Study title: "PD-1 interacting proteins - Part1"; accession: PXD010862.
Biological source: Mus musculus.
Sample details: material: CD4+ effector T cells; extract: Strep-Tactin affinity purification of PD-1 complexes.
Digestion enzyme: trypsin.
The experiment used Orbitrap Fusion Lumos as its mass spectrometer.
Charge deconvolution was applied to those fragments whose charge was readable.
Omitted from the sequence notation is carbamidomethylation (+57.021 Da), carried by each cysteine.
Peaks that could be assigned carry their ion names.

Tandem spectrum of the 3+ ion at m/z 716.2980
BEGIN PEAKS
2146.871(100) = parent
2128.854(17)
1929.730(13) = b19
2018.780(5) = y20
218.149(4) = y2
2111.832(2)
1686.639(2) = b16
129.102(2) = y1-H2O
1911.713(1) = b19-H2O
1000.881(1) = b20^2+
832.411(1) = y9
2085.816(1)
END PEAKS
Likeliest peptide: KGTGDCSDEEVDGKADGADAK + a sodium ion in place of a proton (+21.982 Da) (site open)
Conf.: 40%
Competing matches: another sequence or form 60%
Measured neutral mass: 2145.872 Da